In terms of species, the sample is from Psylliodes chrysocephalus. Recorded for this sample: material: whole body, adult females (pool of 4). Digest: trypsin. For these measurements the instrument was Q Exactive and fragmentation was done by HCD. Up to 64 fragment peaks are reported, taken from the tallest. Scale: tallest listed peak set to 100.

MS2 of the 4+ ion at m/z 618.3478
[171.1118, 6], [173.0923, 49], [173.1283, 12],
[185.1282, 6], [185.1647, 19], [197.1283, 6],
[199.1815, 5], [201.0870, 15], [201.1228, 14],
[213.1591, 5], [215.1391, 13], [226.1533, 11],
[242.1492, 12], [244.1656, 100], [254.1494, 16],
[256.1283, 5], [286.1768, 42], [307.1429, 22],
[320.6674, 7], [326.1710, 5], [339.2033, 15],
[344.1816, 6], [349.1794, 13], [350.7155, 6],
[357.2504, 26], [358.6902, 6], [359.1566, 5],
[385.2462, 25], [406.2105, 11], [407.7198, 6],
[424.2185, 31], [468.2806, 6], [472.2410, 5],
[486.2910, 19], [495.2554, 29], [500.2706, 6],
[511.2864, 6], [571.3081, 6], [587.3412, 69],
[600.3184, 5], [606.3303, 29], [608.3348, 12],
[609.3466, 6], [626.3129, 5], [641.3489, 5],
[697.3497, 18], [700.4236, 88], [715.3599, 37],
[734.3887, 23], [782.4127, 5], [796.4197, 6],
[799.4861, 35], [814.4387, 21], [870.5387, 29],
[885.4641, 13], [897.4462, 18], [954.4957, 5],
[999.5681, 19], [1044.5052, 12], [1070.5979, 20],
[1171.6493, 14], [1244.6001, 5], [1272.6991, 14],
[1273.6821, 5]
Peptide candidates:
  TALVDASGVASLLTTAEAVITEIPK	0.99
Modifications: none
Formula: C109H188N26O38
Monoisotopic mass: 2469.3578 Da
Explained intensity: 71%
Backbone bonds with an ion: 19 of 24
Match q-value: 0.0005
Source protein: Heat shock protein 60 (PSYICH_LOCUS5793, A0A9P0CME0)
Protein positions: 527-551
Measured neutral mass: 2469.362 Da
Stretches of unproven order: T1-A2, S7-G8, S11-L13, P24-K25
Marked peaks:
171.1118 VA internal
173.0923 b2+
173.1283 SL-CO internal
185.1282 AL internal
185.1647 LV-CO internal
197.1283 LT-H2O internal
201.0870 AE internal
201.1228 SL internal
213.1591 LV internal
215.1391 LT internal
226.1533 y2-H2O+
244.1656 y2+
286.1768 b3+
326.1710 ITE-H2O internal
344.1816 ITE internal
350.7155 y6++
357.2504 y3+
385.2462 b4+
468.2806 y4-H2O+
486.2910 y4+
500.2706 b5+
571.3081 b6+
587.3412 y5+
697.3497 b8-H2O+
700.4236 y6+
715.3599 b8+
796.4197 b9-H2O+
799.4861 y7+
814.4387 b9+
870.5387 y8+
885.4641 b10+
954.4957 b11-H2O+
999.5681 y9+
1070.5979 y10+
1171.6493 y11+
1272.6991 y12+